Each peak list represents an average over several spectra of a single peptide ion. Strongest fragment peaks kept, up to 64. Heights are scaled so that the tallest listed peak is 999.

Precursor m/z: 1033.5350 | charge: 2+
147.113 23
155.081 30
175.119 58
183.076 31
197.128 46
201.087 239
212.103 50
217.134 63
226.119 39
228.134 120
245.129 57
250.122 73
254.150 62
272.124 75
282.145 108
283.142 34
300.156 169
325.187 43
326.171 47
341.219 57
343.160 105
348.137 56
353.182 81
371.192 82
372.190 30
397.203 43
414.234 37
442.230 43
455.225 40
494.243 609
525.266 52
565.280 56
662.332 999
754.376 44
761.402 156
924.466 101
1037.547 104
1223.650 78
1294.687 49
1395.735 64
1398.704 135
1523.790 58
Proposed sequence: EAVAATGATASVIYVPAPFCK
Assignment confidence: 0.99
Other contenders: none in contention
PTMs: none; Calculated monoisotopic mass: 2065.0554 Da; Share of listed intensity explained: 79%; Source protein: Succinate--CoA ligase [ADP-forming] subunit alpha (sucD, P0AGE9); Location: 59-79; Protein's organism: Escherichia coli
Fragment matches: y1 147.113 | b2-H2O 183.076 | internal VP 197.128 | b2 201.087 | internal PF-CO 217.134 | internal PF 245.129 | y2 250.122 | b3-H2O 282.145 | b3 300.156 | internal PFC 348.137 | b4-H2O 353.182 | b4 371.192 | b4 isotope 372.190 | a5 414.234 | b5 442.230 | y4 494.243 | b6-H2O 525.266 | y5 565.280 | y6 662.332 | b9-H2O 754.376 | y7 761.402 | y8 924.466 | y9 1037.547 | y11 1223.650 | y12 1294.687 | y13 1395.735 | y15 1523.790

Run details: The sample is from Escherichia coli. Peptides were fragmented with HCD.